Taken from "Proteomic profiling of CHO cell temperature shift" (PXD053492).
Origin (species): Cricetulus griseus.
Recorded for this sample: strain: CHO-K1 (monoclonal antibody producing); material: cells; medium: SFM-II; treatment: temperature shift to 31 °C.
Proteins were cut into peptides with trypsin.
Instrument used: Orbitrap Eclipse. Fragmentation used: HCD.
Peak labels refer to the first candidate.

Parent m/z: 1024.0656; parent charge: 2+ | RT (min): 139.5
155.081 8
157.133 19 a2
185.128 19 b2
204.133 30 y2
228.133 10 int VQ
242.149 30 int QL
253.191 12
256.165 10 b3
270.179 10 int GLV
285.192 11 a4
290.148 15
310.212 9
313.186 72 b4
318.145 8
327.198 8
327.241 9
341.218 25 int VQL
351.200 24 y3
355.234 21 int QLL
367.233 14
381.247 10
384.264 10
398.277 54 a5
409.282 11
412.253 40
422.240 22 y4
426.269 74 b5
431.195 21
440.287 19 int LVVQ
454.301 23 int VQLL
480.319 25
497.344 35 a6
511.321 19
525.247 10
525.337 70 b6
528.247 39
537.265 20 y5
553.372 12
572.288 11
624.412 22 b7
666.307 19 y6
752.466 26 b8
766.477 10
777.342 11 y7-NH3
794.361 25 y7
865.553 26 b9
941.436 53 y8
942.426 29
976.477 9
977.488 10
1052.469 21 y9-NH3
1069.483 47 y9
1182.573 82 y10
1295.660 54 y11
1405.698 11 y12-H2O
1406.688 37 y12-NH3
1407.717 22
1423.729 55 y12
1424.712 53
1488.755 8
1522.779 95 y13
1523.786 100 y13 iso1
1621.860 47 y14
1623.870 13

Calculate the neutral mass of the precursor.
2046.117 Da, i.e. (m/z − 1.00728) × 2.

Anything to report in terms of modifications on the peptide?
Nope.

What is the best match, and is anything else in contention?
ALAGLVVQLLQFQEDAFGK
Match probability: 99%

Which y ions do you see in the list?
y2, y3, y4, y5, y6, y7, y8, y9, y10, y11, y12, y13 and y14.